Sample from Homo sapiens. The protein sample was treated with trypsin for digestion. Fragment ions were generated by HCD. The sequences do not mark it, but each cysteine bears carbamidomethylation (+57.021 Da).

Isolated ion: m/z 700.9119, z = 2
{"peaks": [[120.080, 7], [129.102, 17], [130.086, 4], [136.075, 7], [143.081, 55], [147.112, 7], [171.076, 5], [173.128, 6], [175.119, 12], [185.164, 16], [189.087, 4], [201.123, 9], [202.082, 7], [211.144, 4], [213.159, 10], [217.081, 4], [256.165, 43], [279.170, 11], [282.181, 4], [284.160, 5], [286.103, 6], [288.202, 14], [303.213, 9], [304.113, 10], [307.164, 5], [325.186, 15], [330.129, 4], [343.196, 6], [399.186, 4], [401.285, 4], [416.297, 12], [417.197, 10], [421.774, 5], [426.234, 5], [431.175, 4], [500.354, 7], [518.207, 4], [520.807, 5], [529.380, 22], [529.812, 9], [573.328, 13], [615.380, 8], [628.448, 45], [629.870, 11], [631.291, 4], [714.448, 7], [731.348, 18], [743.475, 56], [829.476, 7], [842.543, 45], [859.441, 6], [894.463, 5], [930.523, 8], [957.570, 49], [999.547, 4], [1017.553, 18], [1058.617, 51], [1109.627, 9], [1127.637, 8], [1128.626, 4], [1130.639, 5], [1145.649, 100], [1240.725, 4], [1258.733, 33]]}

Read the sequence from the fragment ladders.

The precursor, m/z 700.9119 with charge state 2+, has neutral mass 1399.809 Da.

Stepping through the y ions from the C-terminus, beginning from water plus a proton (19.018):
y1 147.112: +128.094 = K
y2 303.213: +156.101 = R
y3 416.297: +113.084 = L/I
y4 529.380: +113.083 = L/I
y5 628.448: +99.068 = V
y6 743.475: +115.027 = D
y7 842.543: +99.068 = V
y8 957.570: +115.027 = D
y9 1058.617: +101.047 = T
y10 1145.649: +87.032 = S
y11 1258.733: +113.084 = L/I
From the last y ion to the whole peptide (MH+): 142.08 = possibly A + A

The b ions, taken from the N-terminus, build up from a proton (1.007):
b? 143.081: +142.074 = possibly A + A
b? 256.165: +113.084 = L/I
b? 343.196: +87.031 = S

What the steps support is [gap 142.074]LSTDVDVLLRK; they leave the rest open. L = Leu or Ile.

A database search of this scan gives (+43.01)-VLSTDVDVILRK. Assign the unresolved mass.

142.074 Da is (+43.01)-V, whose residues add up to 142.074.
Its calculated mass is 1399.803 Da, and the precursor gives 1399.809.

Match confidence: 99%
Fragment matches:
- y1, 147.112
- y2, 303.213
- y3, 416.297
- y4, 529.380
- y5, 628.448
- y6, 743.475
- y7, 842.543
- y7 2+, 421.774
- y8, 957.570
- y9, 1058.617
- y9 2+, 529.812
- y10, 1145.649
- y10 2+, 573.328
- y11, 1258.733
- y11 2+, 629.870
- b1, 143.081
- b2, 256.165
- b3, 343.196
- y1-H2O, 129.102
- y1-NH3, 130.086
- y9-H2O 2+, 520.807
- y10-H2O, 1127.637
- y10-NH3, 1128.626
- y11-H2O, 1240.725
- b3-H2O, 325.186
- b4-H2O, 426.234
- ST-H2O internal, 171.076
- LS-CO internal, 173.128
- VI-CO internal, 185.164
- ST internal, 189.087
- LS internal, 201.123
- VI internal, 213.159
- TD internal, 217.081
- STD-H2O internal, 286.103
- STD internal, 304.113
- DVD internal, 330.129
- LSTD internal, 417.197
- TDVD internal, 431.175